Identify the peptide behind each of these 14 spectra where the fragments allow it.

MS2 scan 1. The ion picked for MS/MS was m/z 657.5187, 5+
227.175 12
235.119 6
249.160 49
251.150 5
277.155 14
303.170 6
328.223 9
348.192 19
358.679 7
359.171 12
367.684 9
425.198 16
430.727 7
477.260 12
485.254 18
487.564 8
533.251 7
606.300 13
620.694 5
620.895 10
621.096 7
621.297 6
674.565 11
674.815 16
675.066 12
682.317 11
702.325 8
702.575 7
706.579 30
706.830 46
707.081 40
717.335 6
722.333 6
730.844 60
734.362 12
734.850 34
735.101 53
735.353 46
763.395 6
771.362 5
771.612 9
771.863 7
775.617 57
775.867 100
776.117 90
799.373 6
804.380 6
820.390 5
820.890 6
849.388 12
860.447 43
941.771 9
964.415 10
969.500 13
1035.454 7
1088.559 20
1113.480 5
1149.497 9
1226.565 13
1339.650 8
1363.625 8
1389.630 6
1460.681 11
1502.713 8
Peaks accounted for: 348.192 [b3] | 358.679 [y5-H2O 2+] | 359.171 [y5-NH3 2+] | 367.684 [y5 2+] | 425.198 [y6 2+] | 477.260 [y3] | 487.564 [y12 3+] | 533.251 [y13 3+] | 606.300 [y4] | 620.694 [y25 5+] | 620.895 [y25 5+ iso1] | 621.096 [y25 5+ iso2] | 621.297 [y25 5+ iso3] | 682.317 [y11 2+] | 717.335 [y5-NH3] | 722.333 [y12-NH3 2+] | 730.844 [y12 2+] | 734.362 [y5] | 799.373 [y13 2+] | 849.388 [y6] | 941.771 [y23 3+] | 964.415 [y7] | 1035.454 [y8] | 1149.497 [y9] | 1339.650 [b23 2+] | 1363.625 [y11] | 1460.681 [y12]
Possible sequences:
  ALYLQQRPEDETELHPTLNADDQEC(+71.04)KR 75%

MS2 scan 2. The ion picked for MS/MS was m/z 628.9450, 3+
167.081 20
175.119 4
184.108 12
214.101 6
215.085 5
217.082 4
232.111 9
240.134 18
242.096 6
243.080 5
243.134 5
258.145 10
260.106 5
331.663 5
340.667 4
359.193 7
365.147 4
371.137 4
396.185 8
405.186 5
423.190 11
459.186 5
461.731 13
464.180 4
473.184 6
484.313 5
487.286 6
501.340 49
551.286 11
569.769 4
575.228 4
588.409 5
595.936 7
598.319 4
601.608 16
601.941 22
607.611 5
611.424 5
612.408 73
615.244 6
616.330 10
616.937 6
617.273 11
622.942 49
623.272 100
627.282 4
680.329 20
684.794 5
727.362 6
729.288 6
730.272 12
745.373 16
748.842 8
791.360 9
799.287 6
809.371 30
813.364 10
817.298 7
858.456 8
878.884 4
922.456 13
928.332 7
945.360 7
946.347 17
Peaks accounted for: 217.082 [SE internal] | 232.111 [a2] | 242.096 [b2-H2O] | 243.080 [b2-NH3] | 243.134 [EL internal] | 258.145 [y2-H2O] | 260.106 [b2] | 331.663 [y5-H2O 2+] | 340.667 [y5 2+] | 359.193 [y3-CH4SO] | 365.147 [b6-H2O 2+] | 371.137 [b3-H2O] | 396.185 [y6-H2O 2+] | 405.186 [y6 2+] | 423.190 [y3] | 461.731 [y7 2+] | 473.184 [b8-H2O 2+] | 487.286 [y4-CH4SO] | 551.286 [y4] | 569.769 [y9 2+] | 607.611 [parent-CH4SO 3+] | 615.244 [b5-NH3] | 616.330 [y5-CH4SO] | 622.942 [parent-H2O 3+] | 623.272 [parent-NH3 3+] | 627.282 [y10 2+] | 680.329 [y5] | 684.794 [y11 2+] | 729.288 [b6-H2O] | 730.272 [b6-NH3] | 745.373 [y6-CH4SO] | 748.842 [y12 2+] | 791.360 [y6-H2O] | 809.371 [y6] | 813.364 [y13 2+] | 817.298 [b7-NH3] | 858.456 [y7-CH4SO] | 878.884 [y14 2+] | 922.456 [y7] | 945.360 [b8-H2O] | 946.347 [b8-NH3]
Possible sequences:
  QMEKDN(+0.98)SELEEKM(+15.99)EK 99%
Monoisotopic mass: 1883.8129 Da

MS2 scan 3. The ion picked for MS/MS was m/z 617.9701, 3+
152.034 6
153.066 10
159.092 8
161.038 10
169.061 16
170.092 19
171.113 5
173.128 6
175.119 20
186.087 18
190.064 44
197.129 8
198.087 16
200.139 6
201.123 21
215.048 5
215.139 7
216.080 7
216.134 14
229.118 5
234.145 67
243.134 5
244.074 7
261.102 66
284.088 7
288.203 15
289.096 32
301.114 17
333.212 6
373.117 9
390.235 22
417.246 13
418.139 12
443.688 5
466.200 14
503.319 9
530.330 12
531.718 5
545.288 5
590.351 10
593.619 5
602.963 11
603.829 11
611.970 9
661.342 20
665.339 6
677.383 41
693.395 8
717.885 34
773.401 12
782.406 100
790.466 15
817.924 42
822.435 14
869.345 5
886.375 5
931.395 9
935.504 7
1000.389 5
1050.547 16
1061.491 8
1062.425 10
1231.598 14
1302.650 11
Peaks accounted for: 171.113 [LG internal] | 173.128 [IS-CO internal] | 190.064 [a1] | 201.123 [IS internal] | 215.139 [EI-CO internal] | 216.134 [y2-H2O] | 229.118 [ID internal] | 234.145 [y2] | 243.134 [EI internal] | 261.102 [a2] | 289.096 [b2] | 333.212 [y3] | 390.235 [y4] | 418.139 [b3] | 466.200 [b7 2+] | 503.319 [y5] | 531.718 [b8 2+] | 590.351 [y6] | 603.829 [y11 2+] | 611.970 [parent-H2O 3+] | 661.342 [y12 2+] | 677.383 [y7] | 717.885 [y13 2+] | 773.401 [y14-H2O 2+] | 782.406 [y14 2+] | 790.466 [y8] | 817.924 [y15 2+] | 931.395 [b7] | 1050.547 [y10] | 1062.425 [b8]
Possible sequences:
  (+57.02)-C(+57.02)AEIDREMISSLGVSK 75%

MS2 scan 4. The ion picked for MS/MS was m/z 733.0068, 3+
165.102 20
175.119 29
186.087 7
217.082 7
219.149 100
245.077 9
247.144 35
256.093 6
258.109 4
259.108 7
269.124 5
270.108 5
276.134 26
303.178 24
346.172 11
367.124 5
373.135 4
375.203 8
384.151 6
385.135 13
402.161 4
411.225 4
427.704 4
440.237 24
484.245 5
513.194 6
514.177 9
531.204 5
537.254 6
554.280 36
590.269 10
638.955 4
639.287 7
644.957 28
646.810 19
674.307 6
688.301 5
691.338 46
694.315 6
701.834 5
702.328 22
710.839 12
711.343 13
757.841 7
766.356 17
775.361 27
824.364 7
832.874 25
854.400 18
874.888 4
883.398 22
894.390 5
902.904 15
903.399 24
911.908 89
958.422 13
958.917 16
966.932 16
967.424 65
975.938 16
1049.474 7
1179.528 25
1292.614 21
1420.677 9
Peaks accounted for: 175.119 [y1] | 186.087 [QG internal] | 217.082 [TD internal] | 219.149 [a2] | 245.077 [DE internal] | 247.144 [b2] | 258.109 [EQ internal] | 276.134 [FQ internal] | 303.178 [y2] | 346.172 [y5 2+] | 373.135 [DEQ internal] | 375.203 [b3] | 402.161 [QGTD internal] | 427.704 [y6 2+] | 440.237 [y3] | 484.245 [y7 2+] | 537.254 [y4-NH3] | 554.280 [y4] | 590.269 [y9 2+] | 646.810 [y10 2+] | 674.307 [y5-NH3] | 691.338 [y5] | 701.834 [y11-H2O 2+] | 702.328 [y11-NH3 2+] | 710.839 [y11 2+] | 711.343 [y11 2+ iso1] | 766.356 [y12-H2O 2+] | 775.361 [y12 2+] | 824.364 [y13-NH3 2+] | 832.874 [y13 2+] | 854.400 [y6] | 874.888 [y14-NH3 2+] | 883.398 [y14 2+] | 902.904 [y15-H2O 2+] | 903.399 [y15-NH3 2+] | 911.908 [y15 2+] | 966.932 [y16-H2O 2+] | 967.424 [y16-NH3 2+] | 975.938 [y16 2+] | 1049.474 [y17 2+] | 1179.528 [y9] | 1292.614 [y10] | 1420.677 [y11]
Possible sequences:
  VFQGTDEQLN(-17.03)DLYHNHQR 75%

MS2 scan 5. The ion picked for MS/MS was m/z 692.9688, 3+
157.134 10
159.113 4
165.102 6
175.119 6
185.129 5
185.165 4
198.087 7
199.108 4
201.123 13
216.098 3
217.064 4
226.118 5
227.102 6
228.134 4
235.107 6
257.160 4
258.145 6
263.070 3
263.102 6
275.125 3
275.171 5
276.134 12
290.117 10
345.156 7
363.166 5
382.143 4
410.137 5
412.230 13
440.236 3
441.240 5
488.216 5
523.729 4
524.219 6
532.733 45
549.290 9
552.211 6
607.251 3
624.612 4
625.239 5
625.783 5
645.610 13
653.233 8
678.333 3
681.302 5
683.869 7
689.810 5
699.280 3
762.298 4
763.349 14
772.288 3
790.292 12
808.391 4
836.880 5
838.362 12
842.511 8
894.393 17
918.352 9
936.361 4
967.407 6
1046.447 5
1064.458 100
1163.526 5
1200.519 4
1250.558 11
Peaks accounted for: 198.087 [QS-H2O internal] | 199.108 [PE-CO internal] | 216.098 [QS internal] | 226.118 [b3-CH4SO] | 227.102 [PE internal] | 235.107 [N(+0.98)F-CO internal] | 257.160 [y2-H2O] | 258.145 [y2-NH3] | 263.070 [M(+15.99)N(+0.98) internal] | 263.102 [N(+0.98)F internal] | 275.125 [HH internal] | 275.171 [y2] | 276.134 [FQ internal] | 290.117 [b3] | 345.156 [FQS-H2O internal] | 363.166 [FQS internal] | 410.137 [M(+15.99)N(+0.98)F internal] | 412.230 [y3] | 488.216 [b5-CH4SO] | 523.729 [y8-H2O 2+] | 524.219 [y8-NH3 2+] | 532.733 [y8 2+] | 549.290 [y4] | 552.211 [b5] | 625.783 [y10 2+] | 645.610 [y15 3+] | 653.233 [PEC(+57.02)EH internal] | 678.333 [y5] | 681.302 [y11-NH3 2+] | 689.810 [y11 2+] | 699.280 [b6] | 763.349 [y12 2+] | 790.292 [PEC(+57.02)EHH internal] | 836.880 [y13 2+] | 838.362 [y6] | 894.393 [y14 2+] | 967.407 [y7] | 1046.447 [y8-H2O] | 1064.458 [y8] | 1163.526 [y9] | 1250.558 [y10]
Possible sequences:
  AAM(+15.99)N(+0.98)FFQSVPEC(+57.02)EHHQK 99%
Monoisotopic mass: 2075.8829 Da

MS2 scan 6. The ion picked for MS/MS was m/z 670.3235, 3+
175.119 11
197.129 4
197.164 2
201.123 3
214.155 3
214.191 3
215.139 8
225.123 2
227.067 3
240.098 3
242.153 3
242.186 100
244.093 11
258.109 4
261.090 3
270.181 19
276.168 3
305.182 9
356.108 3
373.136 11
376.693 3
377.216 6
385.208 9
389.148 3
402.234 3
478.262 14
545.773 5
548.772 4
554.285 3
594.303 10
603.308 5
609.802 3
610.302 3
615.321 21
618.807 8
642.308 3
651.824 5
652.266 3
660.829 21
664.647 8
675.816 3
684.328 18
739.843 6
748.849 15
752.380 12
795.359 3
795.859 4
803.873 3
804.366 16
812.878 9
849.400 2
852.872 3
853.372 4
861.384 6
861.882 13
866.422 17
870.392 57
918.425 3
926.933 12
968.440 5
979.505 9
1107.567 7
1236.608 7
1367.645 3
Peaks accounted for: 175.119 [y1] | 240.098 [QE-H2O internal] | 242.186 [a2] | 244.093 [DQ internal] | 258.109 [QE internal] | 261.090 [EM internal] | 270.181 [b2] | 276.168 [y2] | 373.136 [DQE internal] | 376.693 [y6 2+] | 377.216 [y3] | 385.208 [b3] | 389.148 [QEM internal] | 478.262 [y4] | 545.773 [y9-NH3 2+] | 554.285 [y9 2+] | 609.802 [y10-H2O 2+] | 610.302 [y10-H2O 2+ iso1] | 615.321 [y5] | 618.807 [y10 2+] | 642.308 [b5] | 664.647 [parent-NH3 3+] | 675.816 [y11-NH3 2+] | 684.328 [y11 2+] | 739.843 [y12-H2O 2+] | 748.849 [y12 2+] | 752.380 [y6] | 803.873 [y13-H2O 2+] | 804.366 [y13-NH3 2+] | 812.878 [y13 2+] | 849.400 [y7-NH3] | 861.384 [y14-H2O 2+] | 861.882 [y14-NH3 2+] | 866.422 [y7] | 870.392 [y14 2+] | 918.425 [y15-NH3 2+] | 926.933 [y15 2+] | 979.505 [y8] | 1107.567 [y9] | 1236.608 [y10] | 1367.645 [y11]
Possible sequences:
  K(+27.99)LDQEMEQLNHHTTTR 85%
Monoisotopic mass: 2007.9432 Da

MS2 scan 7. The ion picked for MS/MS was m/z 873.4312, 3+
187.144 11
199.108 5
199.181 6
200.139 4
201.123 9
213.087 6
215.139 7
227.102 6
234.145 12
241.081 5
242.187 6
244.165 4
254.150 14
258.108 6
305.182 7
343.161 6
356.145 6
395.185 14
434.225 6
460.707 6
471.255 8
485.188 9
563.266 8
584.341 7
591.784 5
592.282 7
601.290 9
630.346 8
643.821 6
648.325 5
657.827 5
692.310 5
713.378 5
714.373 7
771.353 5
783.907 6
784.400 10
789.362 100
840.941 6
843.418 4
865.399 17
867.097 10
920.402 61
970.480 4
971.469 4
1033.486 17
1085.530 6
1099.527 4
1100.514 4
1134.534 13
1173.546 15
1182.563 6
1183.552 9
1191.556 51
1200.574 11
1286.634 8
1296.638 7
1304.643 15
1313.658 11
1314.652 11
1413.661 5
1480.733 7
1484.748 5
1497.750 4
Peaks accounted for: 187.144 [TL-CO internal] | 199.108 [PE-CO internal] | 200.139 [y2-H2O] | 201.123 [y2-NH3] | 215.139 [TL internal] | 227.102 [PE internal] | 242.187 [b2] | 305.182 [y3] | 343.161 [NDI internal] | 356.145 [PEE internal] | 395.185 [y7 2+] | 434.225 [y4] | 460.707 [y8 2+] | 471.255 [b4] | 485.188 [PEEE internal] | 563.266 [y5] | 584.341 [b5] | 592.282 [b10-H2O 2+] | 643.821 [y12-H2O 2+] | 657.827 [b11 2+] | 692.310 [y6] | 713.378 [b6] | 714.373 [b12 2+] | 771.353 [y7-H2O] | 784.400 [b14-H2O 2+] | 789.362 [y7] | 840.941 [b15-H2O 2+] | 920.402 [y8] | 971.469 [b8] | 1033.486 [y9] | 1100.514 [b9] | 1134.534 [y10] | 1173.546 [y11-H2O] | 1183.552 [b10-H2O] | 1191.556 [y11] | 1286.634 [y12-H2O] | 1296.638 [b11-H2O] | 1304.643 [y12] | 1314.652 [b11] | 1484.748 [b13]
Possible sequences:
  LKNDIEEQ(+0.98)ETLLGTIMPEEESAK 60%
  LKNDIEEQETLLGTIMPEEESAK with an M+1 precursor 5%

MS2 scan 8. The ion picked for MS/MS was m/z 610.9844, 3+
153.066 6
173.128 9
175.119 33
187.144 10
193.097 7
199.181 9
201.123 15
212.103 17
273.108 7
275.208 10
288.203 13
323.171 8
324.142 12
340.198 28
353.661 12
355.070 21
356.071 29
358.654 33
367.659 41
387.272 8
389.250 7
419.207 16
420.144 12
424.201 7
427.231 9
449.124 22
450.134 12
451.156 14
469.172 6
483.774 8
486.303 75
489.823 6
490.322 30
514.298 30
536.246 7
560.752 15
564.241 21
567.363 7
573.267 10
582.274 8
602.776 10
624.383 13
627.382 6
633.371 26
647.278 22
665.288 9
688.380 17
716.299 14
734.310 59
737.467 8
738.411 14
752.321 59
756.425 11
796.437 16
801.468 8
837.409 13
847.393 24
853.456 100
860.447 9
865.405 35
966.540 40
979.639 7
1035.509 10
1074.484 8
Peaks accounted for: 173.128 [SL-CO internal] | 201.123 [SL internal] | 212.103 [PN internal] | 275.208 [y2] | 324.142 [b6-H2O 2+] | 340.198 [PNK internal] | 367.659 [b7-H2O 2+] | 389.250 [y3] | 424.201 [b8-H2O 2+] | 427.231 [y7 2+] | 451.156 [b4] | 483.774 [y8 2+] | 486.303 [y4] | 536.246 [a5] | 564.241 [b5] | 633.371 [y5] | 647.278 [b6-H2O] | 665.288 [b6] | 734.310 [b7-H2O] | 752.321 [b7] | 796.437 [y6] | 837.409 [a8] | 847.393 [b8-H2O] | 853.456 [y7] | 865.405 [b8] | 966.540 [y8] | 1035.509 [b10]
Possible sequences:
  HSD(-18.01)ELTSLLGYFPNKK 30%
  HSDE(-18.01)LTSLLGYFPNKK 25%
  HS(-18.01)DELTSLLGYFPNKK 25%
  HSDELT(-18.01)SLLGYFPNKK 10%

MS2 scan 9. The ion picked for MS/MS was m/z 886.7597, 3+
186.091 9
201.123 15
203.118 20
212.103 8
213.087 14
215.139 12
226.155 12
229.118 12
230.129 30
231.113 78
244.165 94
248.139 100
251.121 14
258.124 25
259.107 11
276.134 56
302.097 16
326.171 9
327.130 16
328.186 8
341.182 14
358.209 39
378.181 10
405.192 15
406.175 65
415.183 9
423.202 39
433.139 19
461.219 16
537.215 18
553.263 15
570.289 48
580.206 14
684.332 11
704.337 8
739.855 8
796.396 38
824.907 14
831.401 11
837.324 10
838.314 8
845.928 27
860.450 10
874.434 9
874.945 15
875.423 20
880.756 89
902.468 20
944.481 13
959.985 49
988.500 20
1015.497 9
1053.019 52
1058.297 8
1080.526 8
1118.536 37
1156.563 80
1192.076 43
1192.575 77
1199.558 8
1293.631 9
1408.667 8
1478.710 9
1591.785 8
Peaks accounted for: 201.123 [DI-CO internal] | 212.103 [NP internal] | 213.087 [PD internal] | 226.155 [y2-H2O] | 229.118 [DI internal] | 244.165 [y2] | 248.139 [a2] | 258.124 [b2-H2O] | 259.107 [b2-NH3] | 276.134 [b2] | 302.097 [E(+57.02)D internal] | 326.171 [PDI internal] | 327.130 [NPD internal] | 328.186 [DIV internal] | 341.182 [y3-NH3] | 358.209 [y3] | 405.192 [b3-H2O] | 406.175 [b3-NH3] | 415.183 [E(+57.02)DI internal] | 423.202 [b3] | 433.139 [ME(+57.02)D internal] | 537.215 [b4-NH3] | 553.263 [y5-NH3] | 570.289 [y5] | 580.206 [FME(+57.02)D internal] | 684.332 [y6] | 704.337 [y12 2+] | 739.855 [y13 2+] | 796.396 [y14 2+] | 831.401 [y7] | 837.324 [b6-H2O] | 838.314 [b6-NH3] | 845.928 [y15 2+] | 880.756 [parent-H2O 3+] | 902.468 [y16 2+] | 944.481 [y8] | 959.985 [y17 2+] | 1053.019 [y18 2+] | 1118.536 [y19 2+] | 1156.563 [y10] | 1192.076 [y20 2+] | 1192.575 [y20 2+ iso1] | 1293.631 [y11] | 1478.710 [y13] | 1591.785 [y14]
Possible sequences:
  QFFME(+57.02)DIVLANHPDIFNPDNPK 50%
  QFFMED(+57.02)IVLANHPDIFNPDNPK 25%

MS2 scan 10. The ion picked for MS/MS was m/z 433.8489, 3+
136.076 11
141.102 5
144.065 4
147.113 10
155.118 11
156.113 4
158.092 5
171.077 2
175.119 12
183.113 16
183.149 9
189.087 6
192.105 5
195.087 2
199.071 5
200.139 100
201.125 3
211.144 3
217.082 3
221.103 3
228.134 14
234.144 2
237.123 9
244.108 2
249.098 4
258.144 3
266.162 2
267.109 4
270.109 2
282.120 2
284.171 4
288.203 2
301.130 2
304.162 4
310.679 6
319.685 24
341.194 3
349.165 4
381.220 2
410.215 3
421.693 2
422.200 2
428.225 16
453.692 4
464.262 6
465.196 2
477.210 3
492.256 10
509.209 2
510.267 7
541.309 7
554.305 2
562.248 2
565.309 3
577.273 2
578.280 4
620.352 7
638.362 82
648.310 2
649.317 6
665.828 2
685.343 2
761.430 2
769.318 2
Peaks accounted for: nothing assigned
Possible sequences: unidentified

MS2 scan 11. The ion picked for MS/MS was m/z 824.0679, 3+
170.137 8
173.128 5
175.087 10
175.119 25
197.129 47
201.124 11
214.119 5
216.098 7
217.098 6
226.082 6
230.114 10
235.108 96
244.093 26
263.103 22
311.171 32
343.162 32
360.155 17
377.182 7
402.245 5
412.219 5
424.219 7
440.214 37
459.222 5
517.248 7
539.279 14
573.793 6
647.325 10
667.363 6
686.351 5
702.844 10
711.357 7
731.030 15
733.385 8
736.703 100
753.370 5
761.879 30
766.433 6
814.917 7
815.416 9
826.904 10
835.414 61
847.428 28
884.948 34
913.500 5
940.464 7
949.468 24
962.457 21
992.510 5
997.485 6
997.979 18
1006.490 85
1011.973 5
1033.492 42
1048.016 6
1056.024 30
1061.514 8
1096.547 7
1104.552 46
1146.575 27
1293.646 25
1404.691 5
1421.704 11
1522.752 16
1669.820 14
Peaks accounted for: 175.119 [y1] | 197.129 [PV internal] | 214.119 [VN internal] | 216.098 [NE-CO internal] | 226.082 [NE-H2O internal] | 230.114 [TQ internal] | 235.108 [a2] | 244.093 [NE internal] | 263.103 [b2] | 311.171 [PVN internal] | 343.162 [VNE internal] | 360.155 [b3] | 377.182 [FTQ internal] | 402.245 [y3] | 424.219 [y6 2+] | 440.214 [PVNE internal] | 459.222 [b4] | 517.248 [y8 2+] | 539.279 [PVNEV internal] | 573.793 [y9 2+] | 647.325 [y10 2+] | 686.351 [PVNEVF internal] | 702.844 [y11-NH3 2+] | 711.357 [y11 2+] | 733.385 [y5] | 736.703 [y18 3+] | 753.370 [y12-NH3 2+] | 761.879 [y12 2+] | 826.904 [y13-NH3 2+] | 835.414 [y13 2+] | 847.428 [y6] | 884.948 [y14 2+] | 940.464 [y15-H2O 2+] | 949.468 [y15 2+] | 962.457 [y7] | 997.485 [y16-H2O 2+] | 997.979 [y16-NH3 2+] | 1006.490 [y16 2+] | 1033.492 [y8] | 1056.024 [y17 2+] | 1104.552 [y18 2+] | 1146.575 [y9] | 1293.646 [y10] | 1421.704 [y11] | 1522.752 [y12] | 1669.820 [y13]
Possible sequences:
  DFPVNEVFTQFLADNHH(+57.02)QVR 35%
  DFPVNEVFTQFLADNH(+57.02)HQVR 35%

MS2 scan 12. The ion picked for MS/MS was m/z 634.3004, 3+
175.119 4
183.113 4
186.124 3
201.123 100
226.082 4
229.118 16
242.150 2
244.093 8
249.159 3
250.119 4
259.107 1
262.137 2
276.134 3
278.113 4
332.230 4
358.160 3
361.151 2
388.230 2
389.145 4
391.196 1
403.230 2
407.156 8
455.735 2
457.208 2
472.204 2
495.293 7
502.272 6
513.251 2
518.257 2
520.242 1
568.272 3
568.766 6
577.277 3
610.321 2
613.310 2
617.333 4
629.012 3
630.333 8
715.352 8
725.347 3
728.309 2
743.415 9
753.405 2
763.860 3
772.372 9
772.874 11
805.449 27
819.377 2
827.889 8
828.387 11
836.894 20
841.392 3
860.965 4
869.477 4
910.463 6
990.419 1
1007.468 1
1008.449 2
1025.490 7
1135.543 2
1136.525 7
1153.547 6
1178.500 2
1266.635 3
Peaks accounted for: 186.124 [GK internal] | 201.123 [a2] | 226.082 [EN-H2O internal] | 229.118 [b2] | 242.150 [IQ internal] | 244.093 [EN internal] | 250.119 [NY-CO internal] | 278.113 [NY internal] | 332.230 [y2] | 358.160 [b3] | 389.145 [ENY-H2O internal] | 391.196 [NYI internal] | 407.156 [ENY internal] | 455.735 [y7 2+] | 472.204 [b4] | 495.293 [y3] | 513.251 [y8 2+] | 520.242 [IENY internal] | 568.272 [y9-H2O 2+] | 568.766 [y9-NH3 2+] | 577.277 [y9 2+] | 610.321 [y4] | 715.352 [y11 2+] | 725.347 [y5] | 763.860 [y12-NH3 2+] | 772.372 [y12 2+] | 772.874 [y12 2+ iso1] | 827.889 [y13-H2O 2+] | 828.387 [y13-NH3 2+] | 836.894 [y13 2+] | 910.463 [y7] | 1025.490 [y8] | 1135.543 [y9-H2O] | 1136.525 [y9-NH3] | 1153.547 [y9] | 1266.635 [y10]
Possible sequences:
  DIENYIQDGKDDYK(+57.02)K 65%
  DIENYIQDGKDDYKK(+57.02) 10%

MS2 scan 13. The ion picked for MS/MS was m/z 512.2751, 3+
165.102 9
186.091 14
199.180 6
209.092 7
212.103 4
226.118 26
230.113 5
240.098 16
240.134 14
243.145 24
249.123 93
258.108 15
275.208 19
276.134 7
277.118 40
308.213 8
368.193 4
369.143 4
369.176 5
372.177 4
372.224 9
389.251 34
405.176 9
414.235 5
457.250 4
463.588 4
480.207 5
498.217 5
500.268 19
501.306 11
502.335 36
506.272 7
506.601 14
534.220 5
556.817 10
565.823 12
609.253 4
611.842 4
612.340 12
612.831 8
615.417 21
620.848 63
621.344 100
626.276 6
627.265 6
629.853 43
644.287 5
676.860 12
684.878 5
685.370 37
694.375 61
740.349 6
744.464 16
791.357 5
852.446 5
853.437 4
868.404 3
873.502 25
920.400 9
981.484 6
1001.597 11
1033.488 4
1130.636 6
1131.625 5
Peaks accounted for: 230.113 [Q(+0.98)Q-CO internal] | 243.145 [NK internal] | 249.123 [a2] | 258.108 [Q(+0.98)Q internal] | 275.208 [y2] | 277.118 [b2] | 308.213 [y5 2+] | 372.177 [EEL internal] | 372.224 [y3-NH3] | 389.251 [y3] | 405.176 [b3] | 500.268 [KEEL internal] | 501.306 [y8 2+] | 502.335 [y4] | 506.272 [parent-H2O 3+] | 506.601 [parent-NH3 3+] | 534.220 [b4] | 556.817 [y9-H2O 2+] | 565.823 [y9 2+] | 615.417 [y5] | 620.848 [y10-H2O 2+] | 621.344 [y10-NH3 2+] | 629.853 [y10 2+] | 685.370 [y11-H2O 2+] | 694.375 [y11 2+] | 744.464 [y6] | 791.357 [b6] | 873.502 [y7] | 920.400 [b7] | 1001.597 [y8] | 1033.488 [b8] | 1130.636 [y9]
Possible sequences:
  FQ(+0.98)QEKEELINKK 99%
Monoisotopic mass: 1533.8039 Da

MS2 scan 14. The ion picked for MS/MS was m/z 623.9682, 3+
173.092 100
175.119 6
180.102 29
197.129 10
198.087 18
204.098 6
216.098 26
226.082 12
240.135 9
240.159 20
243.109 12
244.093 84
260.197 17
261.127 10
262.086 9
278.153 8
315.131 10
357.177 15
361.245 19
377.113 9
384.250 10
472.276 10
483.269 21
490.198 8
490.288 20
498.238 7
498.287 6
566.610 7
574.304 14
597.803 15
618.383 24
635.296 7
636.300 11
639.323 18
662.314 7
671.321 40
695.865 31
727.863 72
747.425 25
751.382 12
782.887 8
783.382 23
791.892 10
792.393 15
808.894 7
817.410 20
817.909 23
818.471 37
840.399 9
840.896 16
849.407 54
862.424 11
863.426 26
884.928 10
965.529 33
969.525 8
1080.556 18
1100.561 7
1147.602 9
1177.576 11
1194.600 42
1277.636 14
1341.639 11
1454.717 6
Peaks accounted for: 173.092 [b2] | 216.098 [N(+0.98)Q-CO internal] | 244.093 [N(+0.98)Q internal] | 260.197 [y2] | 261.127 [LM(+15.99) internal] | 262.086 [M(+15.99)N internal] | 315.131 [AN(+0.98)Q internal] | 357.177 [N(+0.98)QL internal] | 361.245 [y3] | 377.113 [M(+15.99)ND internal] | 472.276 [y4-H2O] | 483.269 [y8 2+] | 490.198 [LM(+15.99)ND internal] | 490.288 [y4] | 566.610 [y14 3+] | 597.803 [y10 2+] | 618.383 [y5] | 639.323 [y11-CH4SO 2+] | 662.314 [y11-H2O 2+] | 671.321 [y11 2+] | 695.865 [y12-CH4SO 2+] | 727.863 [y12 2+] | 747.425 [y6] | 782.887 [y13-H2O 2+] | 783.382 [y13-NH3 2+] | 791.892 [y13 2+] | 792.393 [y13 2+ iso1] | 817.410 [y14-CH4SO 2+] | 817.909 [y14-CH4SO 2+ iso1] | 840.399 [y14-H2O 2+] | 840.896 [y14-NH3 2+] | 849.407 [y14 2+] | 884.928 [y15 2+] | 965.529 [y8] | 1080.556 [y9] | 1177.576 [y10-NH3] | 1194.600 [y10] | 1277.636 [y11-CH4SO] | 1341.639 [y11] | 1454.717 [y12]
Possible sequences:
  TAN(+0.98)QLM(+15.99)NDFAEKETLK 90%
  TANQ(+0.98)LM(+15.99)NDFAEKETLK 10%
Monoisotopic mass: 1868.8826 Da

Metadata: The sample was sourced from Homo sapiens. Crosslinking mass spectrometry of purified recombinant human MRE11-RAD50-NBS1 (MRN) complex bound to DNA in the presence of ATM, to support cryo-EM structural models of DNA end sensing. One crosslinked gel sample was injected twice with two stepped collision energy settings. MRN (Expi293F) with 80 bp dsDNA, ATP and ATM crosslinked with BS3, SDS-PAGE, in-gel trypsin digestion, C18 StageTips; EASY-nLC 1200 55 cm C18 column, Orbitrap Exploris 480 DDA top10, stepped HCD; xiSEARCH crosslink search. Enzymatic digestion was performed using trypsin. Spectra from Orbitrap Exploris 480. These are deconvoluted peaks, so an ion of higher charge, the precursor included, can appear at its 1+ m/z.